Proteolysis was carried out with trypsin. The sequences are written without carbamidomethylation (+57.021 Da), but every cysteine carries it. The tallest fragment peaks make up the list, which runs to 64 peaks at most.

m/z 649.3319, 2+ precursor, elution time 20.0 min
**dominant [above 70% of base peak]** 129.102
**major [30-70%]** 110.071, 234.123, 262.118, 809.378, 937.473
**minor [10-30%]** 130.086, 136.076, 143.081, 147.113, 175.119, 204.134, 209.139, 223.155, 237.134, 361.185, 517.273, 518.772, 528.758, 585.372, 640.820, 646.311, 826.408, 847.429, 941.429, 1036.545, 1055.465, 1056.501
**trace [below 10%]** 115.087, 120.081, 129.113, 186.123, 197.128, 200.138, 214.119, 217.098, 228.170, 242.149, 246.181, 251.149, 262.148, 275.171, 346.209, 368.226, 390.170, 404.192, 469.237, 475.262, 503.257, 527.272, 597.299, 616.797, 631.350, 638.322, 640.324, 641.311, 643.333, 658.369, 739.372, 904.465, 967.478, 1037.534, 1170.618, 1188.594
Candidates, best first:
1) NFVKYEGNAAGK - 0.99
Formula: C58H88N16O18; Theoretical neutral mass: 1296.6463 Da; Mass error: +2.3 ppm; Cleavages seen: 9 of 11; Residues the ladder does not order: N1-F2, G7-N8
What each peak is: {"int(AA-CO)": 115.09, "imm(F)": 120.08, "y_1-H2O": 129.10, "y_1-NH3": 130.09, "imm(Y)": 136.08, "int(AA)": 143.08, "y_1": 147.11, "y_2-H2O": 186.12, "y_2": 204.13, "int(VK)": 228.17, "a_2": 234.12, "b_2": 262.12, "y_3": 275.17, "y_4": 346.21, "b_3": 361.19, "y_9++": 469.24, "y_6": 517.27, "y_10++": 518.77, "prec-H2O++": 640.32, "prec-NH3++": 640.82, "y_7": 646.31, "y_8": 809.38, "y_9": 937.47, "y_10": 1036.55}